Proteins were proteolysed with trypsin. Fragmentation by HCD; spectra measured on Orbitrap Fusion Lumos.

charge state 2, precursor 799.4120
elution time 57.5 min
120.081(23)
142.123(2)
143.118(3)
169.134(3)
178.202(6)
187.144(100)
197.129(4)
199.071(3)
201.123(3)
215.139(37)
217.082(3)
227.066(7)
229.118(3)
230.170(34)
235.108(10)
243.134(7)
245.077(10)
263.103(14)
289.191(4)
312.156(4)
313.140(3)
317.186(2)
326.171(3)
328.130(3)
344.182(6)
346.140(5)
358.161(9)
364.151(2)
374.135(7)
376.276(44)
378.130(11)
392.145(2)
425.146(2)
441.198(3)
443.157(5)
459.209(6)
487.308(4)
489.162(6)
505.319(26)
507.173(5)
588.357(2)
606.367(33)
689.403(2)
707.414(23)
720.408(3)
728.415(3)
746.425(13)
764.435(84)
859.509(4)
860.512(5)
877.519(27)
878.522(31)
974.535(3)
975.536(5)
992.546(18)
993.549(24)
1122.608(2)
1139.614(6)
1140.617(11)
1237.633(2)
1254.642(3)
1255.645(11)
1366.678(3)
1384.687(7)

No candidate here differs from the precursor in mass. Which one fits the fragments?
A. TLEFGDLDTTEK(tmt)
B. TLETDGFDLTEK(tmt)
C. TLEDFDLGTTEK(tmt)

C.

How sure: confident, 99%
Identified fragments: 120.081 = imm F | 187.144 = a2 | 197.129 = b2-H2O | 201.123 = internal DL-CO | 215.139 = b2 | 217.082 = internal ED-CO | 227.066 = internal ED-H2O | 229.118 = internal DL | 230.170 = whole tag | 235.108 = internal DF-CO | 243.134 = internal LE | 245.077 = internal ED | 263.103 = internal DF | 326.171 = b3-H2O | 344.182 = b3 | 358.161 = internal LED | 374.135 = internal EDF-H2O | 376.276 = y1 | 378.130 = internal DFD | 392.145 = internal EDF | 441.198 = b4-H2O | 459.209 = b4 | 487.308 = y2-H2O | 505.319 = y2 | 507.173 = internal EDFD | 588.357 = y3-H2O | 606.367 = y3 | 689.403 = y4-H2O | 707.414 = y4 | 746.425 = y5-H2O | 764.435 = y5 | 859.509 = y6-H2O | 877.519 = y6 | 974.535 = y7-H2O | 992.546 = y7 | 1139.614 = y8 | 1254.642 = y9